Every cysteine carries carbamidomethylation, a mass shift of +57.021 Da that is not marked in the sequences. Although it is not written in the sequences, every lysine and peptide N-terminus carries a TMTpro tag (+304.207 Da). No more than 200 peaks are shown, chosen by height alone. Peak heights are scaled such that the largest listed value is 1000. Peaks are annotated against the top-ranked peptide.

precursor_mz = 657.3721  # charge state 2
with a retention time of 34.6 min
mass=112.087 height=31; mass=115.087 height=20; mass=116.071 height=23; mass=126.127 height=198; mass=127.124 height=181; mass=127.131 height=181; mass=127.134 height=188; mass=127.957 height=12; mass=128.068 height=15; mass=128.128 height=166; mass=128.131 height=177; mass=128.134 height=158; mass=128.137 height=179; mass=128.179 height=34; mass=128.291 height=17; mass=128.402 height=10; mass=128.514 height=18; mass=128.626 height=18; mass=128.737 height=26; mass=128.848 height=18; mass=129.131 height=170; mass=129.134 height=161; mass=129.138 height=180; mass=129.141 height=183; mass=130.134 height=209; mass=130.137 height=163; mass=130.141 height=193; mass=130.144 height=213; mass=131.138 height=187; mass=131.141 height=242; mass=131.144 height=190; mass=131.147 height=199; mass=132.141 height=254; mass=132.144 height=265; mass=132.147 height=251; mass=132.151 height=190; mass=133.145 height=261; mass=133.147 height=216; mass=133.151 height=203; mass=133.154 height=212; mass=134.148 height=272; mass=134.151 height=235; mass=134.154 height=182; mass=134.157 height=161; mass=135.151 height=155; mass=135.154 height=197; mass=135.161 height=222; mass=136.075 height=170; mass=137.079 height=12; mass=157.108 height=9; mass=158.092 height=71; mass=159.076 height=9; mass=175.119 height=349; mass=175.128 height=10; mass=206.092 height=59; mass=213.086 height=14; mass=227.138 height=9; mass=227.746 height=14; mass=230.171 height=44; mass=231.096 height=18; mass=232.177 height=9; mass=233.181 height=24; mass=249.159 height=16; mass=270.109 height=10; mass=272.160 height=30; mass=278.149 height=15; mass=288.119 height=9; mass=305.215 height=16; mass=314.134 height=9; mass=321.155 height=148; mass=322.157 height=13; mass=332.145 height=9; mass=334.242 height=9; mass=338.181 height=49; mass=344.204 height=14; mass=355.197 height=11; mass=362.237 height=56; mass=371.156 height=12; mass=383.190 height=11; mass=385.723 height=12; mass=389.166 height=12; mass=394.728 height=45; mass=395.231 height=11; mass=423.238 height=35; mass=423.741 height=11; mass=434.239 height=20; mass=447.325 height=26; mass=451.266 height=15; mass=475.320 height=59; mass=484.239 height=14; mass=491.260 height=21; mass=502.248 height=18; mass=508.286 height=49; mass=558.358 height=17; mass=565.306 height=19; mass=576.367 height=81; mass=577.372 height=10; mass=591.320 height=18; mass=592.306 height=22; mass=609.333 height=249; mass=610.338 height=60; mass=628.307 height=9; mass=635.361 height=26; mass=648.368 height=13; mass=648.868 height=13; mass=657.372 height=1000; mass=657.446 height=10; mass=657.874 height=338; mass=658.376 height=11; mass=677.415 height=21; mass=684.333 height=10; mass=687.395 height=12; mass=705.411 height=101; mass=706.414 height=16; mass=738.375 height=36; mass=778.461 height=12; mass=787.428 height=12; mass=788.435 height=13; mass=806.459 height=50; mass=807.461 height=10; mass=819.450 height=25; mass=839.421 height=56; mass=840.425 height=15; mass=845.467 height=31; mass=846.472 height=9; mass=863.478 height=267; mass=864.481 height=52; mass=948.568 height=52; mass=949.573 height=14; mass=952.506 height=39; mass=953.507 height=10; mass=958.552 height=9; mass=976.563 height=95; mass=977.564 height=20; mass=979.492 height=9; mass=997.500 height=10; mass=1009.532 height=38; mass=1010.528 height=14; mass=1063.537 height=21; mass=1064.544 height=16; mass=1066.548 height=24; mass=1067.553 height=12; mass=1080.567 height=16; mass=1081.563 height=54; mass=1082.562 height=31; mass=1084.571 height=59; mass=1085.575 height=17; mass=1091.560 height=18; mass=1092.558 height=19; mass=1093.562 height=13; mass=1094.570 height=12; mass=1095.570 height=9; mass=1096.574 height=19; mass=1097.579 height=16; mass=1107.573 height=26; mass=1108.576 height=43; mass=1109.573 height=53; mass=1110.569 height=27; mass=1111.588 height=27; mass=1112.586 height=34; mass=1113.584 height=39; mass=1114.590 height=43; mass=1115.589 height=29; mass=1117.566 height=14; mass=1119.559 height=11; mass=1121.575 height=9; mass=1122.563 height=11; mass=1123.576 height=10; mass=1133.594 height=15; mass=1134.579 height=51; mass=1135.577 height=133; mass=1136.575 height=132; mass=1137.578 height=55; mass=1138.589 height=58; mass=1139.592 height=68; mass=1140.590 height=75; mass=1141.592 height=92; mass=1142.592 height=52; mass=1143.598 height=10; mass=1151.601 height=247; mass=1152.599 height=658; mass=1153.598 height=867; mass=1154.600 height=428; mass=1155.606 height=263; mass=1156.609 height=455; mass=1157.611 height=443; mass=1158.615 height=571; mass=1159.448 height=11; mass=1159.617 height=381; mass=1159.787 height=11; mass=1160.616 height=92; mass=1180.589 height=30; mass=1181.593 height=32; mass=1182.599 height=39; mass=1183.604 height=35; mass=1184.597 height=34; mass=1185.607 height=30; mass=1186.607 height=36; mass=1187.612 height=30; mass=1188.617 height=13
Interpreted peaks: 175.119 y1 | 338.181 y2 | 451.266 y3 | 508.286 y4 | 609.333 y5 | 738.375 y6 | 839.421 y7 | 952.506 y8 | 362.237 b1 | 475.320 b2 | 576.367 b3 | 705.411 b4 | 806.459 b5 | 863.478 b6 | 976.563 b7 | 157.108 y1-H2O | 158.092 y1-NH3 | 321.155 y2-NH3 | 434.239 y3-NH3 | 491.260 y4-NH3 | 591.320 y5-H2O | 592.306 y5-NH3 | 558.358 b3-H2O | 687.395 b4-H2O | 845.467 b6-H2O | 958.552 b7-H2O | 334.242 a1 | 447.325 a2 | 677.415 a4 | 778.461 a5 | 948.568 a7 | 648.368 prec-H2O^2+ | 657.372 prec^2+ | 270.109 ETG-H2O internal | 272.160 TGL internal | 288.119 ETG internal | 314.134 TET-H2O internal | 332.145 TET internal | 389.166 TETG internal | 112.087 imm. R-NH3 | 136.075 imm. Y | 305.215 tag ion | 126.127 tag reporter | 127.124 tag reporter | 127.131 tag reporter | 127.134 tag reporter | 128.128 tag reporter | 128.131 tag reporter | 128.134 tag reporter | 128.137 tag reporter | 129.131 tag reporter | 129.134 tag reporter | 129.138 tag reporter | 129.141 tag reporter | 130.134 tag reporter | 130.137 tag reporter | 130.141 tag reporter | 130.144 tag reporter | 131.138 tag reporter | 131.141 tag reporter | 131.144 tag reporter | 131.147 tag reporter | 132.141 tag reporter | 132.144 tag reporter | 132.147 tag reporter | 132.151 tag reporter | 133.145 tag reporter | 133.147 tag reporter | 133.151 tag reporter | 133.154 tag reporter | 134.148 tag reporter | 134.151 tag reporter | 134.154 tag reporter | 134.157 tag reporter | 135.151 tag reporter | 135.154 tag reporter | 135.161 tag reporter | 137.079 imm. Y isotope | 322.157 y2-NH3 isotope | 577.372 b3 isotope | 610.338 y5 isotope | 648.868 prec-H2O^2+ isotope | 657.874 prec^2+ isotope | 658.376 prec^2+ 2nd isotope | 706.414 b4 isotope | 807.461 b5 isotope | 840.425 y7 isotope | 846.472 b6-H2O isotope | 864.481 b6 isotope | 949.573 a7 isotope | 953.507 y8 isotope | 977.564 b7 isotope
Matches:
1. GLTETGLYR, firm
Monoisotopic mass: 1312.7312 Da
Share of listed intensity explained: 61%
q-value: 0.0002
Species: Homo sapiens
Neutral mass: 1312.730 Da

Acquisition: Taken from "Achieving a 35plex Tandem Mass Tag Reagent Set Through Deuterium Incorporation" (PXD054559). The sample under study is from Homo sapiens. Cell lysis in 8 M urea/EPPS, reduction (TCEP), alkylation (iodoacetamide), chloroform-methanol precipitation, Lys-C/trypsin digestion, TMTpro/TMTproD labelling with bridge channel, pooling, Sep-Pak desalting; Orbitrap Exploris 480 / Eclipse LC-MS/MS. The sample: material: cells. Protein digestion was performed with trypsin. Fragmentation | HCD.